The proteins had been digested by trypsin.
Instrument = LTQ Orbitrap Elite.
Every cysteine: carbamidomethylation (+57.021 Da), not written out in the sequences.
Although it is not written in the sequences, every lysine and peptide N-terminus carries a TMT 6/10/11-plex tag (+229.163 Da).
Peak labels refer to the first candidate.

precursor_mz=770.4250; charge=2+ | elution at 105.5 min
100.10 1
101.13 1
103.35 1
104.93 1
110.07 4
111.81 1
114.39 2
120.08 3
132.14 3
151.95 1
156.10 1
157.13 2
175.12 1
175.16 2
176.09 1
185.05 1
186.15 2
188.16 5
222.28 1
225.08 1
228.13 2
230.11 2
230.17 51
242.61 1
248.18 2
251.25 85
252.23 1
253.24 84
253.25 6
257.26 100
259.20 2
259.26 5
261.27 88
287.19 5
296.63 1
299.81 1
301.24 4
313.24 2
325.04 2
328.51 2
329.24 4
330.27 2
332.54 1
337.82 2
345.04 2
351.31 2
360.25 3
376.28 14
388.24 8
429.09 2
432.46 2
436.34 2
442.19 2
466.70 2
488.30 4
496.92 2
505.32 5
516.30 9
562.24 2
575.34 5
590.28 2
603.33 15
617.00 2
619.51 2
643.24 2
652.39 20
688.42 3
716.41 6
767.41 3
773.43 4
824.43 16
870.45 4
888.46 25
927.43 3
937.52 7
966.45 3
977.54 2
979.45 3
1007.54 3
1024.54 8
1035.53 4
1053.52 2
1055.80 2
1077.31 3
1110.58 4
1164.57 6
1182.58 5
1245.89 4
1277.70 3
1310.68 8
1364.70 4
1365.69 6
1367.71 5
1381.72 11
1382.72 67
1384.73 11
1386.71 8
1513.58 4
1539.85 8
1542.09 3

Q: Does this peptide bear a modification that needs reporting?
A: No, there is none to report.

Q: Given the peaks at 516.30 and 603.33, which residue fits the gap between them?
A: The gap is 87.03, which matches serine (S), residue mass 87.03.

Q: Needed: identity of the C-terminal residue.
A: K, lysine.

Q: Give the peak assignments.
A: 230.17 cleaved tag | 888.46 b7 | 652.39 y3 | 824.43 y5 | 603.33 b4 | 376.28 y1 | 516.30 b3 | 1539.85 precursor | 388.24 b2 | 1024.54 y7 | 937.52 y6 | 1164.57 b9 | 716.41 b5 | 505.32 y2 | 575.34 a4 | 287.19 b1 | 1035.53 b8 | 488.30 a3 | 773.43 b6 | 870.45 b7-H2O | 688.42 a5 | 767.41 y4 | 1007.54 a8 | 120.08 F immonium | 360.25 a2 | 259.20 a1

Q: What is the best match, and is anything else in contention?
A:
1) GTQSLGDFEK (0.99)